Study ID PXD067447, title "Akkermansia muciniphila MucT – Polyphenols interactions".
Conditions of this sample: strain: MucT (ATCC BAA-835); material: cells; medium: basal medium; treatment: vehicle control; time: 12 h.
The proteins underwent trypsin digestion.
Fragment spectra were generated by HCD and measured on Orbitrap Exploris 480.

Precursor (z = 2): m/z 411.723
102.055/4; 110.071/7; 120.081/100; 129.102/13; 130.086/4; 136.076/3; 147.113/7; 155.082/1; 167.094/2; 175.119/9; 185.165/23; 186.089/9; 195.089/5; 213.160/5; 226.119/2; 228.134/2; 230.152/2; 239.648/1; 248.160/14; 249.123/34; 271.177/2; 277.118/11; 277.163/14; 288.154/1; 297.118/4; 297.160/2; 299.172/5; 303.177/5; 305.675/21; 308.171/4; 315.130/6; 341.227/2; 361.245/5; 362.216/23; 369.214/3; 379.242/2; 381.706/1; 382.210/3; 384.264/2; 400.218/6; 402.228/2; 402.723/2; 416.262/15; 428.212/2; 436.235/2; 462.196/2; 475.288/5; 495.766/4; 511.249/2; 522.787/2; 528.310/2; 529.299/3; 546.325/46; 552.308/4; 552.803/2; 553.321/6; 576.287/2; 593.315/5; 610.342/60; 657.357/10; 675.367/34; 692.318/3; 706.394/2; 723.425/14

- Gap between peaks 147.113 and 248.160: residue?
  The interval measures 101.047 and matches threonine (T), residue mass 101.048.

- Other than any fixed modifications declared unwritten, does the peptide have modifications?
  No, there is none to report.

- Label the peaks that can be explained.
  147.113 [y1], 248.160 [y2], 361.245 [y3], 475.288 [y4], 546.325 [y5], 675.367 [y6], 277.118 [b2], 462.196 [b4], 129.102 [y1-18], 130.086 [y1-17], 230.152 [y2-18], 528.310 [y5-18], 529.299 [y5-17], 657.357 [y6-18], 249.123 [a2], 186.089 [int. AN], 228.134 [int. NL], 297.118 [int. EAN-18], 299.172 [int. ANL], 315.130 [int. EAN], 400.218 [int. ANLT], 428.212 [int. EANL], 102.055 [immonium E], 120.081 [immonium F]

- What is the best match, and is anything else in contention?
  FEANLTK, 0.99

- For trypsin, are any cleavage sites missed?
  It has none.

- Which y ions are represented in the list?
  y1, y2, y3, y4, y5 and y6.

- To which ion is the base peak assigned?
  mz=120.081; ion=immonium F; description=the immonium ion of phenylalanine

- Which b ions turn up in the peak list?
  b2 and b4.